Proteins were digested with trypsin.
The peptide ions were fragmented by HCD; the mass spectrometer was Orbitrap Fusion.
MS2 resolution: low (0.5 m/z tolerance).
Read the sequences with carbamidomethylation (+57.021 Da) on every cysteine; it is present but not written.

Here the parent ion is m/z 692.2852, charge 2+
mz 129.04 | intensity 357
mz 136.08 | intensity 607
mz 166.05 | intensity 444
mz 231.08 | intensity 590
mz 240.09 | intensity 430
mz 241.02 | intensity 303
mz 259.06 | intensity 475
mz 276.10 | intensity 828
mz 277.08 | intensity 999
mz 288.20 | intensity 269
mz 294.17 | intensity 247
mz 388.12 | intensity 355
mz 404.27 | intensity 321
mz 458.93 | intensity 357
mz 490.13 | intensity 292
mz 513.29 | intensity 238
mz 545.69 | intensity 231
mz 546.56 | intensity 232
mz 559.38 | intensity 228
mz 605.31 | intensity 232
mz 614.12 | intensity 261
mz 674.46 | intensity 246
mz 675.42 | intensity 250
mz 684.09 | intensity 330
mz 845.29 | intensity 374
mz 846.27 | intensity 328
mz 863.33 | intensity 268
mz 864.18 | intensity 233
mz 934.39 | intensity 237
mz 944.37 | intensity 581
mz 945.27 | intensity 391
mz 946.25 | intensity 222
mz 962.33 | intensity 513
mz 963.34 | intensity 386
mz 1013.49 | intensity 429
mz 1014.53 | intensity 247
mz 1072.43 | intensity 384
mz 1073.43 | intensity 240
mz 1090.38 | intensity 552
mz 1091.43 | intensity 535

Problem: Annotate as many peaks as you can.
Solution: 276.10 (y2-H2O), 136.08 (Imm-Y), 231.08 (a2), 944.37 (b8-H2O), 1090.38 (b9), 962.33 (y8 or b8), 259.06 (b2), 166.05 (y1), 945.27 (b8-H2O isotope), 1072.43 (b9-H2O), 845.29 (b7-H2O), 863.33 (b7), 294.17 (y2), 1073.43 (b9-H2O isotope), 934.39 (a8), 545.69 (b9²⁺)

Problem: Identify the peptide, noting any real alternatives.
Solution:
#1 EEYGSHCVQQF, probability 99%

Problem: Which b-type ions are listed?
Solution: b2, b7 and b9.

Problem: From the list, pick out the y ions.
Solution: y1 and y2.

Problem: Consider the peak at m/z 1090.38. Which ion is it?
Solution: For m/z 1090.38, the assignment is b9: the first 9 residues (EEYGSHCVQ), charge 1+.